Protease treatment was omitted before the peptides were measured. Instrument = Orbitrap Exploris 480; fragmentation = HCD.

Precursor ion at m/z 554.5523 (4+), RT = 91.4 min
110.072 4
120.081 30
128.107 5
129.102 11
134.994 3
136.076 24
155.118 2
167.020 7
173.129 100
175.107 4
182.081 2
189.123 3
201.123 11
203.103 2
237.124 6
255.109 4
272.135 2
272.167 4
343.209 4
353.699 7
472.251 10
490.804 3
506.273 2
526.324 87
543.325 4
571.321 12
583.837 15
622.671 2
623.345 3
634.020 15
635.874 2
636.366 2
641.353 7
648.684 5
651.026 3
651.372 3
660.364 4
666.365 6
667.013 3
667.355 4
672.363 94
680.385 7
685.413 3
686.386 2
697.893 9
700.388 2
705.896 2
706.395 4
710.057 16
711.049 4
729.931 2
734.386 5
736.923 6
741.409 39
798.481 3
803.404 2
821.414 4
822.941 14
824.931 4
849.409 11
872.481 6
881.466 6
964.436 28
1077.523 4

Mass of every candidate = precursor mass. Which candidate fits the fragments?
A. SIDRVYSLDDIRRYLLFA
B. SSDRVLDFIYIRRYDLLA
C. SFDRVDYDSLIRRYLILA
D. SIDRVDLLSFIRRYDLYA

Answer: A (SIDRVYSLDDIRRYLLFA).

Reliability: very strong, 99%
Labelled peaks: 120.081 (imm(F)) | 136.076 (imm(Y)) | 173.129 (a2) | 201.123 (b2) | 237.124 (y2) | 272.135 (internal DR) | 472.251 (b4) | 506.273 (internal RVYS) | 526.324 (y8^2) | 543.325 (a5) | 571.321 (b5) | 583.837 (y9^2) | 622.671 (b15^3) | 634.020 (y15^3) | 641.353 (y10^2) | 660.364 (b16^3) | 672.363 (y16^3) | 697.893 (y11^2) | 710.057 (y17^3) | 734.386 (b6) | 741.409 (y12^2) | 803.404 (b7-18) | 821.414 (b7) | 822.941 (y13^2) | 872.481 (y14^2)